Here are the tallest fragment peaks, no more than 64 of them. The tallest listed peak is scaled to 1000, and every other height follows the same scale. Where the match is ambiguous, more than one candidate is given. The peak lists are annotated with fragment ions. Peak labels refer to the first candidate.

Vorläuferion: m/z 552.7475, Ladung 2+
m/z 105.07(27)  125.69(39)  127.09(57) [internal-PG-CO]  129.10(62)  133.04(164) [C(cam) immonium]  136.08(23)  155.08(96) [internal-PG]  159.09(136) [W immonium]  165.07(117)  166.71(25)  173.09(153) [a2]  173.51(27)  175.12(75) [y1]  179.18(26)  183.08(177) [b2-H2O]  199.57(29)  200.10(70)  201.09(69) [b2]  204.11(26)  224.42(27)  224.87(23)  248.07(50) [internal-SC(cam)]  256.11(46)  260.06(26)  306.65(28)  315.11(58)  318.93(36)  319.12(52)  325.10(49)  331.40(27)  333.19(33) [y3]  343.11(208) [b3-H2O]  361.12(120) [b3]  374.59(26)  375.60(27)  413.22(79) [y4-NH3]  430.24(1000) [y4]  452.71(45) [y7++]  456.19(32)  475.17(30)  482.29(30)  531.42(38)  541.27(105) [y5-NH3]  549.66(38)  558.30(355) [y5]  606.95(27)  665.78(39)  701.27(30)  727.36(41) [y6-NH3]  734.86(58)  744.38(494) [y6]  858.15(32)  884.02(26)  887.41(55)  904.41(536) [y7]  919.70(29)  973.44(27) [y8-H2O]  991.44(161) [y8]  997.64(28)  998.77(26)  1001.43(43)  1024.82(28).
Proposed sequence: (ac)-ASC(cam)WQPGTR, 0.99
PTMs: acetylation on the N-terminus and carbamidomethylation on C3
Backbone bonds with an ion: 7 of 8
Protein's organism: Homo sapiens
Observed mass: 1103.480 Da

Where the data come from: The sample was sourced from Homo sapiens. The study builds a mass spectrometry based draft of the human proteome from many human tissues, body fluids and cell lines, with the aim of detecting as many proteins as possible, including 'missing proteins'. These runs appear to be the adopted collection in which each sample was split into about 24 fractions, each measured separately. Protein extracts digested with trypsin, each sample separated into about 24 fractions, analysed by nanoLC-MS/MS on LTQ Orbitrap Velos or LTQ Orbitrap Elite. The sample was digested using trypsin. The fragments were produced by HCD.